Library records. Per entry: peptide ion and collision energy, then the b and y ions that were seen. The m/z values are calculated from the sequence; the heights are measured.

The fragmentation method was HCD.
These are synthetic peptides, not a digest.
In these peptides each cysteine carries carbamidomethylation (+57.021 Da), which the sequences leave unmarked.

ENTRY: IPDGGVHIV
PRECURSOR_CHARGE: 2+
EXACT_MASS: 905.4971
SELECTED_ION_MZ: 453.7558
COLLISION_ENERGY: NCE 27
peak & M/Z & I & label \\
1 & 118.086 & 2 & y(1) \\
2 & 211.144 & 4 & b(2) \\
3 & 231.170 & 4 & y(2) \\
4 & 338.674 & 22 & b(7)^2 \\
5 & 368.229 & 4 & y(3) \\
6 & 395.216 & 6 & b(8)^2 \\
7 & 397.214 & 100 & y(8)^2 \\
8 & 539.282 & 1 & b(6) \\
9 & 581.341 & 6 & y(6) \\
10 & 676.341 & 15 & b(7) \\
11 & 696.367 & 20 & y(7) \\
12 & 793.420 & 26 & y(8) \\

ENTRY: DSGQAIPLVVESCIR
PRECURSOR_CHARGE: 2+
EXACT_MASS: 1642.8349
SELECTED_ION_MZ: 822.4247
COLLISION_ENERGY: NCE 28
peak & M/Z & I & label \\
1 & 175.119 & 1 & y(1) \\
2 & 203.066 & 2 & b(2) \\
3 & 260.088 & 1 & b(3) \\
4 & 388.146 & 5 & b(4) \\
5 & 448.234 & 1 & y(3) \\
6 & 459.183 & 27 & b(5) \\
7 & 535.266 & 3 & y(4) \\
8 & 536.795 & 2 & y(9)^2 \\
9 & 572.267 & 16 & b(6) \\
10 & 593.337 & 1 & y(10)^2 \\
11 & 664.308 & 3 & y(5) \\
12 & 669.320 & 1 & b(7) \\
13 & 763.377 & 6 & y(6) \\
14 & 782.404 & 1 & b(8) \\
15 & 862.445 & 3 & y(7) \\
16 & 881.473 & 1 & b(9) \\
17 & 975.529 & 1 & y(8) \\
18 & 1072.582 & 100 & y(9) \\
19 & 1185.666 & 7 & y(10) \\
20 & 1256.703 & 5 & y(11) \\

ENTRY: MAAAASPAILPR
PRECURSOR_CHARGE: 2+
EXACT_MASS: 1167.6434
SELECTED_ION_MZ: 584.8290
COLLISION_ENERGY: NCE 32
peak & M/Z & I & label \\
1 & 175.119 & 5 & y(1) \\
2 & 203.085 & 57 & b(2) \\
3 & 272.172 & 16 & y(2) \\
4 & 274.122 & 72 & b(3) \\
5 & 333.719 & 17 & y(6)^2 \\
6 & 345.159 & 21 & b(4) \\
7 & 377.235 & 5 & y(7)^2 \\
8 & 385.256 & 14 & y(3) \\
9 & 416.196 & 5 & b(5) \\
10 & 448.272 & 1 & y(9)^2 \\
11 & 498.340 & 6 & y(4) \\
12 & 503.228 & 3 & b(6) \\
13 & 569.377 & 6 & y(5) \\
14 & 600.281 & 1 & b(7) \\
15 & 666.430 & 100 & y(6) \\
16 & 753.462 & 70 & y(7) \\
17 & 824.499 & 65 & y(8) \\
18 & 895.536 & 37 & y(9) \\
19 & 966.573 & 38 & y(10) \\
20 & 1037.610 & 11 & y(11) \\

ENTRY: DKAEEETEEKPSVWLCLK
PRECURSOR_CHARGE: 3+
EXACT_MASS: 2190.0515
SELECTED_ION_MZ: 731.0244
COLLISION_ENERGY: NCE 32
peak & M/Z & I & label \\
1 & 147.113 & 14 & y(1) \\
2 & 244.129 & 25 & b(2) \\
3 & 260.197 & 12 & y(2) \\
4 & 315.166 & 15 & b(3) \\
5 & 420.228 & 27 & y(3) \\
6 & 444.209 & 11 & b(4) \\
7 & 501.776 & 25 & y(8)^2 \\
8 & 533.312 & 17 & y(4) \\
9 & 565.823 & 8 & y(9)^2 \\
10 & 573.251 & 8 & b(5) \\
11 & 630.344 & 3 & y(10)^2 \\
12 & 643.791 & 2 & b(11)^2 \\
13 & 694.866 & 2 & y(11)^2 \\
14 & 702.294 & 8 & b(6) \\
15 & 719.391 & 27 & y(5) \\
16 & 736.841 & 2 & b(13)^2 \\
17 & 745.390 & 11 & y(12)^2 \\
18 & 803.342 & 6 & b(7) \\
19 & 809.911 & 8 & y(13)^2 \\
20 & 818.459 & 11 & y(6) \\
21 & 829.881 & 3 & b(14)^2 \\
22 & 874.432 & 13 & y(14)^2 \\
23 & 886.423 & 3 & b(15)^2 \\
24 & 905.491 & 18 & y(7) \\
25 & 932.384 & 9 & b(8) \\
26 & 938.953 & 25 & y(15)^2 \\
27 & 966.438 & 4 & b(16)^2 \\
28 & 974.472 & 47 & y(16)^2 \\
29 & 1002.544 & 100 & y(8) \\
30 & 1061.427 & 15 & b(9) \\
31 & 1130.639 & 8 & y(9) \\
32 & 1189.522 & 7 & b(10) \\
33 & 1259.682 & 6 & y(10) \\
34 & 1388.724 & 2 & y(11) \\
35 & 1489.772 & 2 & y(12) \\

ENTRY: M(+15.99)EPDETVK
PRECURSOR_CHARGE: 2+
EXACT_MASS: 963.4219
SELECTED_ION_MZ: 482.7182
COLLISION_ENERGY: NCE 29
peak & M/Z & I & label \\
1 & 147.113 & 16 & y(1) \\
2 & 246.181 & 4 & y(2) \\
3 & 277.085 & 23 & b(2) \\
4 & 344.679 & 25 & y(6)^2 \\
5 & 347.229 & 4 & y(3) \\
6 & 476.271 & 6 & y(4) \\
7 & 591.298 & 7 & y(5) \\
8 & 688.351 & 100 & y(6) \\
9 & 817.394 & 9 & y(7) \\

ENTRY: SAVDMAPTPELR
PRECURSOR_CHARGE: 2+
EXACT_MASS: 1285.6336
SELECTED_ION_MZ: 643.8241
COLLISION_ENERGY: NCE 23
peak & M/Z & I & label \\
1 & 159.076 & 6 & b(2) \\
2 & 175.119 & 1 & y(1) \\
3 & 258.145 & 7 & b(3) \\
4 & 288.203 & 1 & y(2) \\
5 & 356.703 & 2 & y(6)^2 \\
6 & 373.172 & 10 & b(4) \\
7 & 392.222 & 1 & y(7)^2 \\
8 & 417.246 & 1 & y(3) \\
9 & 457.742 & 1 & y(8)^2 \\
10 & 504.212 & 10 & b(5) \\
11 & 514.298 & 6 & y(4) \\
12 & 515.255 & 1 & y(9)^2 \\
13 & 564.790 & 6 & y(10)^2 \\
14 & 575.249 & 30 & b(6) \\
15 & 600.308 & 1 & y(11)^2 \\
16 & 615.346 & 2 & y(5) \\
17 & 672.302 & 1 & b(7) \\
18 & 712.399 & 100 & y(6) \\
19 & 773.350 & 2 & b(8) \\
20 & 783.436 & 29 & y(7) \\
21 & 914.476 & 9 & y(8) \\
22 & 999.445 & 1 & b(10) \\
23 & 1029.503 & 18 & y(9) \\
24 & 1112.529 & 1 & b(11) \\
25 & 1128.572 & 2 & y(10) \\

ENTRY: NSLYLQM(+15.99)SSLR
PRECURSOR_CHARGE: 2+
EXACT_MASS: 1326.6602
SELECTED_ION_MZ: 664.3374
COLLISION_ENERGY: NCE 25
peak & M/Z & I & label \\
1 & 175.119 & 11 & y(1) \\
2 & 202.082 & 30 & b(2) \\
3 & 288.203 & 3 & y(2) \\
4 & 315.166 & 76 & b(3) \\
5 & 369.184 & 2 & y(6)^2 \\
6 & 375.235 & 8 & y(3) \\
7 & 425.726 & 7 & y(7)^2 \\
8 & 462.267 & 15 & y(4) \\
9 & 478.230 & 22 & b(4) \\
10 & 507.258 & 14 & y(8)^2 \\
11 & 563.800 & 24 & y(9)^2 \\
12 & 591.314 & 5 & b(5) \\
13 & 607.316 & 2 & y(10)^2 \\
14 & 609.302 & 26 & y(5) \\
15 & 737.361 & 64 & y(6) \\
16 & 850.445 & 78 & y(7) \\
17 & 866.408 & 2 & b(7) \\
18 & 1013.508 & 100 & y(8) \\
19 & 1040.472 & 1 & b(9) \\
20 & 1126.593 & 18 & y(9) \\

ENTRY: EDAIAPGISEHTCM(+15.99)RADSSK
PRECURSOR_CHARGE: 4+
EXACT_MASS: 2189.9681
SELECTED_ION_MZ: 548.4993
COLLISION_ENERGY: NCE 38
peak & M/Z & I & label \\
1 & 147.113 & 45 & y(1) \\
2 & 234.145 & 24 & y(2) \\
3 & 245.077 & 80 & b(2) \\
4 & 316.114 & 50 & b(3) \\
5 & 321.177 & 61 & y(3) \\
6 & 436.204 & 6 & y(4) \\
7 & 507.241 & 6 & y(5) \\
8 & 532.236 & 8 & y(14)^3 \\
9 & 536.232 & 16 & y(9)^2 \\
10 & 564.587 & 81 & y(15)^3 \\
11 & 604.761 & 42 & y(10)^2 \\
12 & 682.295 & 8 & b(19)^3 \\
13 & 712.798 & 92 & y(12)^2 \\
14 & 769.340 & 30 & y(13)^2 \\
15 & 797.851 & 100 & y(14)^2 \\
16 & 846.377 & 37 & y(15)^2 \\
17 & 970.408 & 7 & y(8) \\
18 & 1071.456 & 23 & y(9) \\
19 & 1208.515 & 6 & y(10) \\

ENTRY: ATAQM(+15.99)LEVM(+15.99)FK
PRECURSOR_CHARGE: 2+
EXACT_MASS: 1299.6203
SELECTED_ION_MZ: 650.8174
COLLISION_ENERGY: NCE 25
peak & M/Z & I & label \\
1 & 147.113 & 14 & y(1) \\
2 & 173.092 & 33 & b(2) \\
3 & 244.129 & 1 & b(3) \\
4 & 294.181 & 31 & y(2) \\
5 & 372.188 & 17 & b(4) \\
6 & 441.217 & 50 & y(3) \\
7 & 465.227 & 10 & y(7)^2 \\
8 & 519.223 & 17 & b(5) \\
9 & 529.256 & 52 & y(8)^2 \\
10 & 540.285 & 50 & y(4) \\
11 & 564.775 & 90 & y(9)^2 \\
12 & 615.299 & 27 & y(10)^2 \\
13 & 632.307 & 10 & b(6) \\
14 & 669.328 & 65 & y(5) \\
15 & 761.350 & 10 & b(7) \\
16 & 782.412 & 73 & y(6) \\
17 & 860.418 & 8 & b(8) \\
18 & 929.447 & 100 & y(7) \\
19 & 1007.454 & 7 & b(9) \\
20 & 1057.506 & 28 & y(8) \\
21 & 1128.543 & 28 & y(9) \\
22 & 1154.522 & 4 & b(10) \\

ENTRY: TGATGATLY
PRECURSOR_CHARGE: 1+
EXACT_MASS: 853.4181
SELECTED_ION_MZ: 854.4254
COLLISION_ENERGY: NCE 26
peak & M/Z & I & label \\
1 & 159.076 & 2 & b(2) \\
2 & 182.081 & 3 & y(1) \\
3 & 230.114 & 29 & b(3) \\
4 & 295.165 & 11 & y(2) \\
5 & 331.161 & 34 & b(4) \\
6 & 388.183 & 20 & b(5) \\
7 & 396.213 & 9 & y(3) \\
8 & 459.220 & 94 & b(6) \\
9 & 467.250 & 7 & y(4) \\
10 & 560.267 & 94 & b(7) \\
11 & 625.319 & 32 & y(6) \\
12 & 673.352 & 100 & b(8) \\
13 & 696.356 & 8 & y(7) \\

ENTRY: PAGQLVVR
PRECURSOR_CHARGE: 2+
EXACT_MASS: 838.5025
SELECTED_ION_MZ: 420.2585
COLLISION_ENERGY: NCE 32
peak & M/Z & I & label \\
1 & 169.097 & 24 & b(2) \\
2 & 175.119 & 28 & y(1) \\
3 & 226.119 & 13 & b(3) \\
4 & 274.187 & 5 & y(2) \\
5 & 354.177 & 6 & b(4) \\
6 & 373.256 & 10 & y(3) \\
7 & 467.261 & 5 & b(5) \\
8 & 486.340 & 20 & y(4) \\
9 & 614.398 & 14 & y(5) \\
10 & 671.420 & 89 & y(6) \\
11 & 742.457 & 100 & y(7) \\

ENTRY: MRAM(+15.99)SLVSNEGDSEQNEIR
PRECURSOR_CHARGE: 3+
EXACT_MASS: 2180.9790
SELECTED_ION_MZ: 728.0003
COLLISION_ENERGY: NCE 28
peak & M/Z & I & label \\
1 & 175.119 & 28 & y(1) \\
2 & 288.149 & 3 & b(2) \\
3 & 288.203 & 27 & y(2) \\
4 & 297.130 & 4 & b(5)^2 \\
5 & 330.177 & 4 & y(5)^2 \\
6 & 353.672 & 16 & b(6)^2 \\
7 & 359.186 & 1 & b(3) \\
8 & 394.698 & 1 & y(6)^2 \\
9 & 403.207 & 14 & b(7)^2 \\
10 & 417.246 & 13 & y(3) \\
11 & 438.215 & 10 & y(7)^2 \\
12 & 446.723 & 9 & b(8)^2 \\
13 & 495.728 & 1 & y(8)^2 \\
14 & 503.744 & 6 & b(9)^2 \\
15 & 506.221 & 9 & b(4) \\
16 & 524.239 & 5 & y(9)^2 \\
17 & 531.289 & 34 & y(4) \\
18 & 568.265 & 36 & b(10)^2 \\
19 & 588.760 & 7 & y(10)^2 \\
20 & 593.253 & 16 & b(5) \\
21 & 596.776 & 2 & b(11)^2 \\
22 & 645.781 & 11 & y(11)^2 \\
23 & 654.290 & 6 & b(12)^2 \\
24 & 659.347 & 49 & y(5) \\
25 & 689.297 & 15 & y(12)^2 \\
26 & 697.806 & 2 & b(13)^2 \\
27 & 706.337 & 57 & b(6) \\
28 & 738.832 & 2 & y(13)^2 \\
29 & 788.390 & 35 & y(6) \\
30 & 805.406 & 100 & b(7) \\
31 & 875.422 & 57 & y(7) \\
32 & 892.438 & 32 & b(8) \\
33 & 947.899 & 4 & b(17)^2 \\
34 & 990.449 & 30 & y(8) \\
35 & 1006.481 & 20 & b(9) \\
36 & 1047.470 & 91 & y(9) \\
37 & 1135.523 & 11 & b(10) \\
38 & 1176.513 & 16 & y(10) \\
39 & 1192.545 & 5 & b(11) \\
40 & 1290.556 & 10 & y(11) \\
41 & 1307.572 & 6 & b(12) \\
42 & 1377.588 & 15 & y(12) \\

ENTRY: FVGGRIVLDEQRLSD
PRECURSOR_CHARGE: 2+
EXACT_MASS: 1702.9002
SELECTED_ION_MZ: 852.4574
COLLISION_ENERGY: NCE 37
peak & M/Z & I & label \\
1 & 134.045 & 2 & y(1) \\
2 & 221.077 & 11 & y(2) \\
3 & 247.144 & 21 & b(2) \\
4 & 304.166 & 4 & b(3) \\
5 & 334.161 & 2 & y(3) \\
6 & 490.262 & 9 & y(4) \\
7 & 517.288 & 25 & b(5) \\
8 & 618.321 & 50 & y(5) \\
9 & 630.372 & 6 & b(6) \\
10 & 672.367 & 6 & y(11)^2 \\
11 & 685.881 & 37 & b(12)^2 \\
12 & 700.878 & 3 & y(12)^2 \\
13 & 729.441 & 10 & b(7) \\
14 & 742.423 & 5 & b(13)^2 \\
15 & 747.363 & 72 & y(6) \\
16 & 778.923 & 3 & y(14)^2 \\
17 & 785.939 & 15 & b(14)^2 \\
18 & 842.525 & 16 & b(8) \\
19 & 862.390 & 20 & y(7) \\
20 & 957.552 & 100 & b(9) \\
21 & 975.474 & 28 & y(8) \\
22 & 1074.543 & 30 & y(9) \\
23 & 1086.594 & 33 & b(10) \\
24 & 1187.627 & 26 & y(10) \\
25 & 1214.653 & 10 & b(11) \\

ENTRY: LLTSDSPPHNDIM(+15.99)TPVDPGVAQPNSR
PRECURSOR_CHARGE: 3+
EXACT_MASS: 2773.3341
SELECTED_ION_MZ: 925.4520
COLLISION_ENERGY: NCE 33
peak & M/Z & I & label \\
1 & 175.119 & 4 & y(1) \\
2 & 227.175 & 16 & b(2) \\
3 & 328.223 & 4 & b(3) \\
4 & 463.246 & 11 & y(9)^2 \\
5 & 473.247 & 19 & y(4) \\
6 & 601.305 & 10 & y(5) \\
7 & 618.820 & 2 & y(12)^2 \\
8 & 672.342 & 21 & y(6) \\
9 & 771.411 & 5 & y(7) \\
10 & 828.432 & 10 & y(8) \\
11 & 925.485 & 100 & y(9) \\
12 & 1040.512 & 15 & y(10) \\
13 & 1139.580 & 4 & y(11) \\
14 & 1177.548 & 4 & b(11) \\
15 & 1236.633 & 10 & y(12) \\
16 & 1290.632 & 4 & b(12) \\